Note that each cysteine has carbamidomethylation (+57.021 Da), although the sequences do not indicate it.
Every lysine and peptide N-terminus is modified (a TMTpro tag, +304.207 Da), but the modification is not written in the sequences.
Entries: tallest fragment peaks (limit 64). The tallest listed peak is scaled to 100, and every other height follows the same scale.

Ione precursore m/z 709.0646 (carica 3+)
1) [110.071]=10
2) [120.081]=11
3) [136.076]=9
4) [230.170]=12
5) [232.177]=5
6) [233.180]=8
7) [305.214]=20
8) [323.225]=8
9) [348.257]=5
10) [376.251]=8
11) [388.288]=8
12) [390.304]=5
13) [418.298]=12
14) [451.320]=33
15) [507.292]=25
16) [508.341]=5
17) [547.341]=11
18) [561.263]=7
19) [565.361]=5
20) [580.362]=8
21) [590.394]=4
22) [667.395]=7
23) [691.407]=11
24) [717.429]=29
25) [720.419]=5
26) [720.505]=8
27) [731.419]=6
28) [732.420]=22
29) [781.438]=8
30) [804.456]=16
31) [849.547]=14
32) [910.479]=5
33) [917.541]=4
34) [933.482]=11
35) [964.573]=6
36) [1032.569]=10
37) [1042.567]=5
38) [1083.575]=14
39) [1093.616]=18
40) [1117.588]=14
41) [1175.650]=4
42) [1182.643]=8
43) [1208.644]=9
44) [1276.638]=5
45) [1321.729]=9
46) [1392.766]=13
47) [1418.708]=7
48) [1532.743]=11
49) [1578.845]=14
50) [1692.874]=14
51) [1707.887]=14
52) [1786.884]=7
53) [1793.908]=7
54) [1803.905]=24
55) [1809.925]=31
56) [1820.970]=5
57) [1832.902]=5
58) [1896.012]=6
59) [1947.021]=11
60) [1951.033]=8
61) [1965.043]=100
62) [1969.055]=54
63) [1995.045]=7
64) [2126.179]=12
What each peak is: 451.320 = y1, 305.214 = tag ion, 1093.616 = y6, 804.456 = b4, 1707.887 = y11, 1578.845 = y10, 849.547 = y4, 1392.766 = y9, 418.298 = b1, 547.341 = b2, 1032.569 = b6, 1208.644 = y7, 1321.729 = y8, 720.505 = y3, 964.573 = y5, 1276.638 = b8, 390.304 = a1, 917.541 = b5, 590.394 = y2-NH3
Rank 1: LEWAIDEDELRK, 99%
PTMs: only the fixed ones
Theoretical neutral mass: 2124.1712 Da
Share of listed intensity explained: 28%
Cleavages seen: 10 of 11
Organism: Rattus norvegicus
Measured neutral mass: 2124.172 Da
Residues the ladder does not order: L10-R11

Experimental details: The sample material stems from Rattus norvegicus. Recorded for this sample: material: hippocampus; time: aged (70 weeks old at start); tmt mix: ethanol gavage and water gavage rats; fraction: 22. Cleavage enzyme: trypsin. Data acquired on Q Exactive HF.